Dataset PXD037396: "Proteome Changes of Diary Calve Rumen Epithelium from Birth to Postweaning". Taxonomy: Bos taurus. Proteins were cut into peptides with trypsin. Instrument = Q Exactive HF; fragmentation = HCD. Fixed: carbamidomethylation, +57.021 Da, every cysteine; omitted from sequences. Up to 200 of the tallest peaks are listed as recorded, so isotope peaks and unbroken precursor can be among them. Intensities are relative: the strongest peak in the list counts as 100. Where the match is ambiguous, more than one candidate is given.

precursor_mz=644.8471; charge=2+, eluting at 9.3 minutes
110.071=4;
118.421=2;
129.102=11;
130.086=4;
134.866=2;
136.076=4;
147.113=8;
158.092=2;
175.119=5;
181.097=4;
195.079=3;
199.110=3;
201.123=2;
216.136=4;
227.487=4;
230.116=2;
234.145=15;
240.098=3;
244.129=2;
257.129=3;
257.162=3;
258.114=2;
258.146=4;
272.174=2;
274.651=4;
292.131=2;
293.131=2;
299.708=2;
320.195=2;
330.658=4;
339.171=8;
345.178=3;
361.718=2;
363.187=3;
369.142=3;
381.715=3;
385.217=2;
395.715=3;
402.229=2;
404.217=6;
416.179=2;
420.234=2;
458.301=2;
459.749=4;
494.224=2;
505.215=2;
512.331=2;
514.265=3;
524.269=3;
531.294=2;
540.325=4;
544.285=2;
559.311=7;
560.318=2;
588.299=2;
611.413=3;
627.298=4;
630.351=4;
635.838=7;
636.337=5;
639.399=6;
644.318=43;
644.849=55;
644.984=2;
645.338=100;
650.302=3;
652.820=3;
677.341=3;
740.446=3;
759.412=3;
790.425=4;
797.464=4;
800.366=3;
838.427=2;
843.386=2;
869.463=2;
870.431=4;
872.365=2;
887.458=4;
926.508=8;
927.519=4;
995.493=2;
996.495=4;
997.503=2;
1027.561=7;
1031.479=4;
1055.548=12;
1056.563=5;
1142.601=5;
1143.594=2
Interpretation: RANVVVTGEESK
Confidence: 99%
Modifications: none; Calculated monoisotopic mass: 1287.6783 Da; Precursor mass error: +1.1 ppm; Matched intensity: 34%; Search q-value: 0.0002; Residues whose order the peaks leave open: R1-V5
Peak identities: 147.113 y1; 234.145 y2; 363.187 y3; 650.302 y6; 540.325 b5; 639.399 b6; 740.446 b7; 797.464 b8; 926.508 b9; 1055.548 b10; 129.102 y1-18; 130.086 y1-17; 216.136 y2-18; 345.178 y3-18; 361.718 b7-18^2; 512.331 a5; 1027.561 a10; 635.838 p-18^2; 644.849 p^2; 258.146 int. VTG; 636.337 p-18^2 iso1; 927.519 b9 iso1